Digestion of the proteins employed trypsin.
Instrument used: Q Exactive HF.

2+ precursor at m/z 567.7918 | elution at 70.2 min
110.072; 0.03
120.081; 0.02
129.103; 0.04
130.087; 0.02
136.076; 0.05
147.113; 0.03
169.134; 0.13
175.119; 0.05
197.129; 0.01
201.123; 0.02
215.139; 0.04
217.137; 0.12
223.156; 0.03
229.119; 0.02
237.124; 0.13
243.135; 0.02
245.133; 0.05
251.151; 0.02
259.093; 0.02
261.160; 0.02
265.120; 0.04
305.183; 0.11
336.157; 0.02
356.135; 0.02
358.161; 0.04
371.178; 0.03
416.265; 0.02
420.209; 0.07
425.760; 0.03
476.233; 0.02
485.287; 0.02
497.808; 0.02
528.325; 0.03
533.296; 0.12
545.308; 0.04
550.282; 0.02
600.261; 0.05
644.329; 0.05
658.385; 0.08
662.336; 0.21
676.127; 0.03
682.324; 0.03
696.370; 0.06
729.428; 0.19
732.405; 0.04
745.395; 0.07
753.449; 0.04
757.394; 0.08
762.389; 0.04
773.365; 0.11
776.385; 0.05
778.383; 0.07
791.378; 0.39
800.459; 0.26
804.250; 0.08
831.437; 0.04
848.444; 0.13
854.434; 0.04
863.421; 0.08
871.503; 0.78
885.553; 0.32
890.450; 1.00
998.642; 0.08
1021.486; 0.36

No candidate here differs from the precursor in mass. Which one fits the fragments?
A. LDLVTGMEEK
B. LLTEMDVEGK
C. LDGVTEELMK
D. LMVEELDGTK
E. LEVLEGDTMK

(D)
In terms of matched b and y ions, the counts are 3 for A, 2 for B, 3 for C, 9 for D and 3 for E.

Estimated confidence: 99%
Annotation:
129.10 y1-H2O
130.09 y1-NH3
147.11 y1
201.12 internal-VE-CO
215.14 internal-EL-CO
217.14 a2
229.12 internal-VE
243.14 internal-EL
245.13 b2
259.09 internal-EE
305.18 y3
358.16 internal-VEE
420.21 y4
533.30 y5
644.33 y6-H2O
662.34 y6
773.37 y7-H2O
791.38 y7
890.45 y8
1021.49 y9